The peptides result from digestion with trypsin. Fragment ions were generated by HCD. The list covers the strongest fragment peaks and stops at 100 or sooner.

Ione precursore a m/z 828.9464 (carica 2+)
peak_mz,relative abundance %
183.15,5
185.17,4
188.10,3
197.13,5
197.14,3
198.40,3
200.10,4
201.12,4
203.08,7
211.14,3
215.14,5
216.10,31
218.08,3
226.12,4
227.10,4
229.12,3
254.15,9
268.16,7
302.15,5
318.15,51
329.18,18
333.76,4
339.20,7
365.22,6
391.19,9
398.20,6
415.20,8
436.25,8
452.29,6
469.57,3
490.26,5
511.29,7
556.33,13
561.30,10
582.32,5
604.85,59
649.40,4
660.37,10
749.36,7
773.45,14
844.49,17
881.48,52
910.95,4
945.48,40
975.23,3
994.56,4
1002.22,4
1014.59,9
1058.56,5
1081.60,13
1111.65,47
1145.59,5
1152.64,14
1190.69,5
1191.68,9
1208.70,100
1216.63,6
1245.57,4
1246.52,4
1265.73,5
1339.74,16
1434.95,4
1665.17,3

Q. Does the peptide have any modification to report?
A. Yes, it has oxidation on M3.

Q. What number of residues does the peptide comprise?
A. 16 residues.

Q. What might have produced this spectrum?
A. GLM[Oxidation]MPPGLALVAVSER 99%

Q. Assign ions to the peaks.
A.
254.15	b_3-CH4SO+
268.16	PGL internal
318.15	b_3+
339.20	PGLA internal
365.22	PPGL internal
391.19	y_3+
436.25	PPGLA internal
452.29	PGLAL internal
490.26	y_4+
556.33	y_11++
561.30	y_5+
604.85	y_12++
660.37	y_6+
773.45	y_7+
844.49	y_8+
1014.59	y_10+
1111.65	y_11+
1190.69	y_12-H2O+
1191.68	y_12-NH3+
1208.70	y_12+
1339.74	y_13+

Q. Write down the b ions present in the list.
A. b3.

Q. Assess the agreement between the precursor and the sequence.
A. Calculated m/z: 828.9442; error: +2.6 ppm.

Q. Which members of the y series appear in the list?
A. y3, y4, y5, y6, y7, y8, y10, y11, y12 and y13.

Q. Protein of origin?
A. Aminotransferase, class V (CT0070, Q8KG98), residues 191 to 206.